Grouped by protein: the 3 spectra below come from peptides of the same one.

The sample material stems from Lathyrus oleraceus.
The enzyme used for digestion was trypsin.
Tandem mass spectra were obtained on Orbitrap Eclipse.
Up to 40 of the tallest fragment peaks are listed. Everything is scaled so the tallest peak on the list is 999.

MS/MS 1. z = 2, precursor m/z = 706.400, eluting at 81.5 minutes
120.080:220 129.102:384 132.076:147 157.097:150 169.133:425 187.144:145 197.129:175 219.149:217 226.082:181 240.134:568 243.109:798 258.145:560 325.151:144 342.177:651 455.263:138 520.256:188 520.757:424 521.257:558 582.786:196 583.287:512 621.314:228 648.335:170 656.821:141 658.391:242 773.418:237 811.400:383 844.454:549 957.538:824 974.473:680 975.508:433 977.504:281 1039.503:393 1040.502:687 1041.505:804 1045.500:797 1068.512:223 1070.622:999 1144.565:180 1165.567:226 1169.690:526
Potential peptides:
1) NQVIIADLIQER, probability 99%
Fragment annotation: b(2)-NH3 at 226.08; b(2) at 243.11; b(3)-NH3 at 325.15; b(3) at 342.18; b(4) at 455.26; y(5) at 658.39; y(6) at 773.42; y(7) at 844.45; y(8) at 957.54; y(9) at 1070.62; y(10) at 1169.69

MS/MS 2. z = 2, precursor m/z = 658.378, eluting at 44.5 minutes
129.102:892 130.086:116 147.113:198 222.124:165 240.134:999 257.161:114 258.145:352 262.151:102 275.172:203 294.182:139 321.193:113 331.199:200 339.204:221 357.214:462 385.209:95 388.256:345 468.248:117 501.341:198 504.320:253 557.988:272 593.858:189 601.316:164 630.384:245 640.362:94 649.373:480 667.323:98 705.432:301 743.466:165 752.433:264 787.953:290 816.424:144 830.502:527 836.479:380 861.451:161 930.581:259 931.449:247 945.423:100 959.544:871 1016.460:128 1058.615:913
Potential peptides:
1) EKVESIEILQK, probability 99%
Fragment annotation: y(1)-H2O at 129.10; y(1)-NH3 at 130.09; y(1) at 147.11; b(2)-H2O at 240.13; y(2)-H2O at 257.16; b(2) at 258.15; y(2) at 275.17; b(3)-H2O at 339.20; b(3) at 357.21; y(3) at 388.26; b(4)-H2O at 468.25; y(4) at 501.34; y(10)(2+) at 593.86; y(5) at 630.38; parent-H2O(2+) at 649.37; y(6) at 743.47; y(7) at 830.50; y(8) at 959.54; y(9) at 1058.62

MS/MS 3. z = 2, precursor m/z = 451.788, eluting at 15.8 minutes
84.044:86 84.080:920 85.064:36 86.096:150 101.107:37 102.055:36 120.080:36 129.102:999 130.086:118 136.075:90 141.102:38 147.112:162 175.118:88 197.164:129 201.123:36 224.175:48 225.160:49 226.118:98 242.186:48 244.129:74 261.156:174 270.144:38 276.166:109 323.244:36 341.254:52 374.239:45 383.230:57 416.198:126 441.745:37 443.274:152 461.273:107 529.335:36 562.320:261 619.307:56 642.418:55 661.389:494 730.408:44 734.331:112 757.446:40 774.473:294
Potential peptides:
1) KLVTSLNK, probability 99%
Fragment annotation: imm. K-NH3 at 84.08; imm. L/I at 86.10; a(1) at 101.11; y(1)-H2O at 129.10; y(1)-NH3 at 130.09; y(1) at 147.11; int(VT) at 201.12; b(2)-H2O at 224.18; b(2)-NH3 at 225.16; b(2) at 242.19; y(2)-NH3 at 244.13; y(2) at 261.16; b(3)-H2O at 323.24; b(3) at 341.25; y(3) at 374.24; parent-NH3(2+) at 443.27; y(4) at 461.27; b(5) at 529.34; y(5) at 562.32; b(6) at 642.42; y(6) at 661.39; y(7)-NH3 at 757.45; y(7) at 774.47

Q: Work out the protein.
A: MAR-binding filament-like protein 1-1 (KIW84_074473, A0A9D4ZZZ5, Pisum sativum).

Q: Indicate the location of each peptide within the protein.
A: EKVESIEILQK (355-365), NQVIIADLIQER (507-518), KLVTSLNK (660-667).

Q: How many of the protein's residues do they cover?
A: Coverage by residue: 31 of 829 (4%).